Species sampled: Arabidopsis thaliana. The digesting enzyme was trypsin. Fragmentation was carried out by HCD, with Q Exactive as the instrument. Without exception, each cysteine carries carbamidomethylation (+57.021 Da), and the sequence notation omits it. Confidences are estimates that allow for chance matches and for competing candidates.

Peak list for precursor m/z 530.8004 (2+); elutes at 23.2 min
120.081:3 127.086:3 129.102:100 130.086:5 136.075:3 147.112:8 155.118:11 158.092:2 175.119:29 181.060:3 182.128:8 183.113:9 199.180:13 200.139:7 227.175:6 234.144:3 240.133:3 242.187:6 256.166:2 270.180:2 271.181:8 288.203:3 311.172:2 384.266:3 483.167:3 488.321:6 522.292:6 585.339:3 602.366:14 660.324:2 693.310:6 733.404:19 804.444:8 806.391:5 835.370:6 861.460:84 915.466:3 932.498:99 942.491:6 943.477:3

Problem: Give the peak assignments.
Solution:
m/z 158.092: y1-NH3
m/z 175.119: y1
m/z 182.128: b2-H2O
m/z 183.113: b2-NH3
m/z 199.180: int LI-CO
m/z 200.139: b2
m/z 227.175: int LI
m/z 240.133: b3-NH3
m/z 271.181: y2-NH3
m/z 288.203: y2
m/z 311.172: b4-NH3
m/z 384.266: y3-NH3
m/z 488.321: y4
m/z 522.292: p-NH3^2
m/z 585.339: y5-NH3
m/z 602.366: y5
m/z 660.324: b7
m/z 733.404: y6
m/z 804.444: y7
m/z 861.460: y8
m/z 915.466: y9-NH3
m/z 932.498: y9

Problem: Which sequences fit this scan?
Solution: KAGAMNSLIR
Certainty: confident

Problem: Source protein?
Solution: Cellulose synthase A catalytic subunit 5 [UDP-forming] (CESA5, Q8L778), residues 526 to 535 (shared; other genes: 11).

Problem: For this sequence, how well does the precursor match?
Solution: Error in ppm: +0.3 (calculated m/z 530.8002).

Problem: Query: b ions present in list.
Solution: b2 and b7.